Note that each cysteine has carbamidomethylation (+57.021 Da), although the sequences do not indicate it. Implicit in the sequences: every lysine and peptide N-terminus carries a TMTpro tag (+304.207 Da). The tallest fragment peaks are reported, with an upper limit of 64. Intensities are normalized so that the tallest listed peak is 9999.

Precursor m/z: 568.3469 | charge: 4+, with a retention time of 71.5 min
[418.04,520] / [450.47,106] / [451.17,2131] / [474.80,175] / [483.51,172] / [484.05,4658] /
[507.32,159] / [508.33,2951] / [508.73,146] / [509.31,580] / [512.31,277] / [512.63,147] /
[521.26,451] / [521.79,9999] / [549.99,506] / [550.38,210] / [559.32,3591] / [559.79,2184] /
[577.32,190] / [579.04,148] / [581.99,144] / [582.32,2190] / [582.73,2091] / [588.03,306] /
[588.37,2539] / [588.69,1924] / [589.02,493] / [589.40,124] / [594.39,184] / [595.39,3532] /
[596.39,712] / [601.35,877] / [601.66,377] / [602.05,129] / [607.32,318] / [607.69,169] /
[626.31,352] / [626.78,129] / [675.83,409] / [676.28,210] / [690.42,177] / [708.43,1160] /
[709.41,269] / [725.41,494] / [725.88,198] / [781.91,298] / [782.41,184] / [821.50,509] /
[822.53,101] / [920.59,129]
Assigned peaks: 508.33 y(2); 595.39 y(3); 708.43 y(4); 821.50 y(5); 626.31 b(5)++; 675.83 b(6)++; 725.41 b(7)++; 484.05 b(7)+++; 781.91 b(8)++; 521.79 b(8)+++; 559.32 b(9)+++; 588.37 b(10)+++; 451.17 y(1) or b(6)+++; 596.39 y(3) isotope; 822.53 y(5) isotope
Possible identities:
1) KDFDHVVLLSGK (0.99)
Molecular formula: C86[13C]21H175N19[15N]6O27 | Error: -1.4 ppm | Matched intensity: 67% | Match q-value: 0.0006 | Protein match: ADAM metallopeptidase domain 7 (ADAM7, A0A5K1VF20) | Protein positions: 283-294 | Species: Macaca mulatta | Residues whose order the peaks leave open: K1-H5, G11-K12

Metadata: Taxon: Macaca mulatta. Protease used: trypsin. Spectra from Orbitrap Fusion. MS2 resolution: low (0.5 m/z tolerance).